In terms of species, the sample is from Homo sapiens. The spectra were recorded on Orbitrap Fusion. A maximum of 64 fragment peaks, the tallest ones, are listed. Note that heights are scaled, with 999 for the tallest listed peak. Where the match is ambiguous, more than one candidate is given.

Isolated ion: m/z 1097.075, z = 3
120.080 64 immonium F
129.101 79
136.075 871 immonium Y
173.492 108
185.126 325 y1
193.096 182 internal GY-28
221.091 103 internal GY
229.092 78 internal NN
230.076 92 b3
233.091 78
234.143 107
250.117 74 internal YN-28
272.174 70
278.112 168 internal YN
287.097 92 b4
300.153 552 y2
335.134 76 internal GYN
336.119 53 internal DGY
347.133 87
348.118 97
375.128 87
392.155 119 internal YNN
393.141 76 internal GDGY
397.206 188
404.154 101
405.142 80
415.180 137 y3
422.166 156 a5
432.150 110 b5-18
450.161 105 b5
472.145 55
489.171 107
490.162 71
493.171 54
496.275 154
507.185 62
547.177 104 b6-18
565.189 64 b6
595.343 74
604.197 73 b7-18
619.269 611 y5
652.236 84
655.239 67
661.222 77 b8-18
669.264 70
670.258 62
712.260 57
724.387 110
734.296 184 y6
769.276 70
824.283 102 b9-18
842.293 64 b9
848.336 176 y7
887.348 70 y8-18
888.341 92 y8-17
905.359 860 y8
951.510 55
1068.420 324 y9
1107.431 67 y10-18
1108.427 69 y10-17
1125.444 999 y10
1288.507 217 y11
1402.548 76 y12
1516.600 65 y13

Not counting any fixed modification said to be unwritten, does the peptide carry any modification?
Yes - a heavy SILAC label on R31.

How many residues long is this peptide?
Number of residues: 31.

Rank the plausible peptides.
GGDGYDGGYGGFDDYGGYNNYGYGNDGFDDR(+10.01)
Probability correct: 0.99

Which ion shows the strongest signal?
Peak m/z 1125.444 -> y10: the last 10 residues (GYGNDGFDDR), charge 1+.

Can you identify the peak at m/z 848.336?
The signal at m/z 848.336 corresponds to y7, namely the last 7 residues (NDGFDDR), charge 1+.

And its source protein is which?
Heterogeneous nuclear ribonucleoprotein H3 (HNRNPH3, P31942), residues 139 to 169.

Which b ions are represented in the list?
b3, b4, b5, b6 and b9.